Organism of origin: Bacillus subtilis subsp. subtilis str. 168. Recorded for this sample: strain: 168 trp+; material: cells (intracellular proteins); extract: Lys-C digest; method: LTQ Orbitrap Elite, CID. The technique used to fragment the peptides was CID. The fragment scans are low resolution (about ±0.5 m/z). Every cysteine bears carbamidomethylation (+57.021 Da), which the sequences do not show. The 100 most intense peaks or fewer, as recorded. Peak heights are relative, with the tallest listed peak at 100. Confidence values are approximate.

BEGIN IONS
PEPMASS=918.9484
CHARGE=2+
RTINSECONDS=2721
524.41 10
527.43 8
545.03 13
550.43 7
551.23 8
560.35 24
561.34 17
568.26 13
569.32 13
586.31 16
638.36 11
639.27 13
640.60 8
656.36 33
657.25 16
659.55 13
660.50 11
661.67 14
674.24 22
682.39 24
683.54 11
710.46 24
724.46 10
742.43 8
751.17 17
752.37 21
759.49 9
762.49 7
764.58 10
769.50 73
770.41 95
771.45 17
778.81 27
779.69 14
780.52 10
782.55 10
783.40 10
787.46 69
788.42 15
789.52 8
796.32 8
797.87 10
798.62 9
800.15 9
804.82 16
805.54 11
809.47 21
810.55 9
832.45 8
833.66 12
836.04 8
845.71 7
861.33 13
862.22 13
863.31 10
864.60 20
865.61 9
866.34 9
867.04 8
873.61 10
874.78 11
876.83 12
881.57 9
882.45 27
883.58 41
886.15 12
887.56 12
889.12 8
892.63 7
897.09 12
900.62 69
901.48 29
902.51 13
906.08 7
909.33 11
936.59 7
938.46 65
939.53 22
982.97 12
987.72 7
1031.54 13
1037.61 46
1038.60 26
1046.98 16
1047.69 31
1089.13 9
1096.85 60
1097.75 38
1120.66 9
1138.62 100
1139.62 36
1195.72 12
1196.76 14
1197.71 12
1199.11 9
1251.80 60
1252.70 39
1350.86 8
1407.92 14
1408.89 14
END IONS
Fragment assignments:
- 524.41: y4
- 710.46: y6 +DA
- 809.47: y7 +V
- 938.46: y8 +E
- 1037.61: y9 +V
- 1138.62: y10 +T
- 1251.80: y11 +L
- 1350.86: y12 +V
- 1407.92: y13 +G
- 586.31: b6
- 1120.66: y10-18
- 845.71: y16-18^2
- 568.26: b6-18
- 569.32: b6-17
- 682.39: b7-17
- 882.45: b9-17
- 683.54: b7-17 M+1
- 810.55: y7 M+1
- 939.53: y8 M+1
- 1038.60: y9 M+1
- 1139.62: y10 M+1
- 1252.70: y11 M+1
- 1408.89: y13 M+1
Proposed peptides:
* EGNEGVLTVEVDAETFK [confident]
Elemental formula: C79H125N19O31 | Calculated monoisotopic mass: 1835.8789 Da | Mass error: +1.8 ppm | Matched intensity: 32% | Protein match: Trigger factor (tig, P80698) | Protein positions: 9-25 | Organism: Bacillus subtilis | Order not shown by the fragments: E1-E4, D12-A13, E14-K17